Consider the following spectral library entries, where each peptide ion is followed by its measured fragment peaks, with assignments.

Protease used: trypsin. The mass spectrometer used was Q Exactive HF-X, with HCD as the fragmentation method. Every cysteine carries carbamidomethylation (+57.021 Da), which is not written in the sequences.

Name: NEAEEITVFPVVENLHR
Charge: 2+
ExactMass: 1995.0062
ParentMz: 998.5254
mz: [107.058,120.082,123.398,129.104,133.088,147.115,155.084,175.121,201.090,216.101,226.085,244.096,244.169,259.095,284.128,298.107,300.929,312.185,315.134,330.134,372.182,416.183,427.150,443.216,444.177,459.177,497.242,512.246,526.260,539.315,545.228,555.210,556.196,573.222,626.285,641.288,658.313,668.364,680.347,686.308,752.319,755.330,767.425,769.346,787.358,851.392,866.497,868.417,886.426,946.517,963.550,989.514,1033.496,1093.589,1110.620,1151.566,1175.552,1191.597,1209.688,1310.740,1359.681,1423.820,1552.867,1681.919]
intensity: [39,54,42,31,35,32,33,81,55,58,46,325,67,49,56,33,34,46,252,151,40,29,34,35,187,28,39,33,28,85,34,39,55,355,43,38,60,78,28,119,44,123,67,125,84,36,30,121,41,34,960,32,27,29,999,27,31,28,294,605,42,157,94,35]
assignment: [null,"imm F",null,null,null,null,null,"y1","int EA","a2","b2-18","b2",null,"int EE",null,"b3-17",null,"y2","b3","int EAE","int EEI","a4","b4-17","int AEEI","b4","int EAEE",null,null,null,"y4","a5","b5-18","b5-17","b5",null,null,"a6",null,null,"b6",null,null,"y6","b7-18","b7",null,"y7","b8-18","b8","y8-17","y8","precursor-18^2","b9","y9-17","y9",null,null,null,"y10","y11",null,"y12","y13","y14"]
Match probability: 0.99

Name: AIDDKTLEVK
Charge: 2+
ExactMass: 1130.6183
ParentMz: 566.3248
mz: [102.057,104.055,110.073,120.083,124.041,129.104,130.088,131.083,136.078,141.068,141.104,147.115,157.099,157.136,159.079,161.094,169.100,173.131,183.115,185.131,188.040,201.126,205.067,226.122,229.121,234.149,242.117,246.185,247.111,248.164,260.128,313.191,341.187,412.235,416.749,431.222,438.734,467.249,474.261,489.308,517.771,530.806,557.314,589.365,593.305,624.283,694.353,702.339,717.460,767.411,768.415,793.423,801.406,832.491,861.427,886.458,886.928,894.476,899.467,903.503,929.940,930.457,947.516,969.454]
intensity: [92,95,117,92,285,599,262,75,100,77,78,449,85,999,209,142,108,158,100,274,177,369,367,80,124,67,150,398,84,98,138,109,84,84,91,147,205,74,247,67,99,145,75,135,101,71,518,98,92,72,104,177,71,140,75,188,70,91,77,102,76,92,541,80]
assignment: ["imm E",null,null,null,null,"y1-18","y1-17",null,null,null,null,"y1",null,"a2",null,null,null,null,null,"b2",null,null,null,null,null,null,null,"y2",null,null,null,null,null,null,"y7^2",null,null,null,"y8^2",null,null,"y9^2","precursor-18^2","y5",null,null,null,null,"y6",null,null,null,null,"y7",null,"b8",null,null,null,null,null,null,"y8",null]
Match probability: 0.99

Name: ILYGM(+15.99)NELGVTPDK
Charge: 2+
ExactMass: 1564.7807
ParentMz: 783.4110
mz: [120.083,129.104,136.077,147.115,157.099,167.084,175.121,185.095,199.183,216.101,219.083,227.179,238.122,249.163,256.132,327.207,332.169,355.202,359.197,406.193,460.246,468.288,505.262,515.287,560.275,562.284,616.338,638.323,639.310,648.311,670.324,675.370,729.425,738.323,774.437,776.387,813.383,823.395,837.398,845.478,851.412,858.471,877.385,894.444,922.461,932.511,972.512,993.497,1008.425,1011.540,1029.565,1052.500,1101.614,1112.570,1123.455,1167.525,1172.550,1176.572,1224.540,1236.545,1275.637,1295.618,1323.610,1339.636]
intensity: [60,109,278,107,93,68,137,140,486,88,116,424,194,56,259,178,226,288,554,77,359,87,89,451,51,667,169,56,50,65,107,599,110,107,270,107,56,72,56,225,115,57,123,63,49,250,115,52,62,52,999,65,52,78,83,57,54,186,232,87,77,105,412,167]
assignment: [null,"y1-18","imm Y","y1",null,null,null,null,"a2",null,null,"b2",null,null,null,null,null,"int GVTP","y3",null,"y4",null,null,null,"y10^2",null,"y6","y12-64^2",null,null,"y12^2",null,"y7",null,null,null,null,null,"b7",null,null,"y8",null,null,null,null,"y9",null,null,null,null,null,null,"y11-64",null,null,null,"y11",null,null,"y12-64",null,null,"y12"]
Match probability: 0.99